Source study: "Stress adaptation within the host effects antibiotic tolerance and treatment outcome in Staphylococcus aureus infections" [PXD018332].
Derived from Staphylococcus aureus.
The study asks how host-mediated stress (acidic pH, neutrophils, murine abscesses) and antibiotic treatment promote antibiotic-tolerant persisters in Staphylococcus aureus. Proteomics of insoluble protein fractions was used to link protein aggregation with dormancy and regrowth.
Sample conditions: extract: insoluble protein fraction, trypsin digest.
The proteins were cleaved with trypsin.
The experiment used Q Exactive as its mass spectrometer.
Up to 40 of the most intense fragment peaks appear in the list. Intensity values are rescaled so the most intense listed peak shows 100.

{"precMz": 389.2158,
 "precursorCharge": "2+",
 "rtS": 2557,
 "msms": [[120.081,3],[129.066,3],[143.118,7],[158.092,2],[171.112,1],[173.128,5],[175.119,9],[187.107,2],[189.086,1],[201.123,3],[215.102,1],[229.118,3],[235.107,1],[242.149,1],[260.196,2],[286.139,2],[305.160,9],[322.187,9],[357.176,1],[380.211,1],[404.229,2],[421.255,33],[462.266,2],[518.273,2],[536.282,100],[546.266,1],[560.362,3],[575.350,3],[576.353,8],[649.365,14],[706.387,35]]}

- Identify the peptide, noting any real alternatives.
  * AGIDVFR [99%]

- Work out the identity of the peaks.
  120.081: imm. F, 129.066: b2, 143.118: int GI-CO, 158.092: y1-NH3, 171.112: int GI, 175.119: y1, 187.107: int DV-CO, 201.123: int ID-CO, 215.102: int DV, 229.118: int ID, 242.149: b3, 286.139: int GID, 305.160: y2-NH3, 322.187: y2, 357.176: b4, 380.211: parent-H2O++, 404.229: y3-NH3, 421.255: y3, 518.273: y4-H2O, 536.282: y4, 649.365: y5, 706.387: y6

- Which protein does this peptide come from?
  Pyruvate carboxylase (pycA, A0A0H3JRU9), residues 639 to 645.

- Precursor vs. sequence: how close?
  Taking 389.2163 as the calculated m/z, the error equals -1.3 ppm.